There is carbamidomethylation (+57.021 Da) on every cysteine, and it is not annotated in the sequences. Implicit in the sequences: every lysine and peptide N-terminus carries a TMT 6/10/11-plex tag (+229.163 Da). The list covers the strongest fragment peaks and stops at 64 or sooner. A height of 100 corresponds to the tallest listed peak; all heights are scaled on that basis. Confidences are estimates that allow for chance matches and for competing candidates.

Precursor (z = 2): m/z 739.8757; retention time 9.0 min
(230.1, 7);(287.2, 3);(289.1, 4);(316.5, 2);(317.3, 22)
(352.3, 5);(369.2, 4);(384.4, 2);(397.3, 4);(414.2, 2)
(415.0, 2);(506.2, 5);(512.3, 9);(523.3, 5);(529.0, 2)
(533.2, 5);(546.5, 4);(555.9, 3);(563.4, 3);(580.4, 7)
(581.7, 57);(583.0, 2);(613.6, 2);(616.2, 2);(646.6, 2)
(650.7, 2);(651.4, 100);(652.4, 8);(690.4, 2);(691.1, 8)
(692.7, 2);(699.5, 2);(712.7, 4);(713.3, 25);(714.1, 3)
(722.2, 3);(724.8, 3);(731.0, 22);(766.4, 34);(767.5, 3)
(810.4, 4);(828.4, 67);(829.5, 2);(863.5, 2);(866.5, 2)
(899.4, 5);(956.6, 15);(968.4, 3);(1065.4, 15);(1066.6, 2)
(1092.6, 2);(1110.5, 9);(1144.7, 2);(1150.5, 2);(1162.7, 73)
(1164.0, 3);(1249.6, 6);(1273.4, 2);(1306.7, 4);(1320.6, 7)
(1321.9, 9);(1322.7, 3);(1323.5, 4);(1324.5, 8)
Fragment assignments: y3 +PPR at 369.2 | y5 +PG at 523.3 | y7 +AG at 651.4 | y8 +D at 766.4 | y10 +SD at 968.4 | y11 +P at 1065.4 | y11 2+ at 533.2 | y12 +P at 1162.7 | y12 2+ at 581.7 | b1 +S at 317.3 | b2 +P at 414.2 | b5 +PSD at 713.3 | b6 +D at 828.4 | b7 +A at 899.4 | b8 +G at 956.6 | b10 +PG at 1110.5 | y5-NH3 at 506.2 | b2-NH3 at 397.3 | b6-H2O at 810.4 | b10-H2O at 1092.6 | a1 at 289.1 | parent-H2O 2+ at 731.0 | y7 iso1 at 652.4 | b5 iso1 at 714.1 | y8 iso1 at 767.5 | b6 iso1 at 829.5 | y11 iso1 at 1066.6
Peptide matches:
* SPPSDDAGPGPPR (confidence 0.99)
Formula: C60[13C]4H100N17[15N]O22 | Mass error: +0.3 ppm | Species: Mus musculus

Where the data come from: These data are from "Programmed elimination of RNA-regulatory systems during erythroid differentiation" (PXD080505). Organisms in this study: Homo sapiens and Mus musculus. The sample: material: sorted blood reticulocytes; method: TMT multiplexed, SPS-MS3 with FAIMS; fraction: BPRP fraction 05. The digesting enzyme was trypsin. Ion dissociation was performed by CID. The fragment scans are low resolution (about ±0.5 m/z).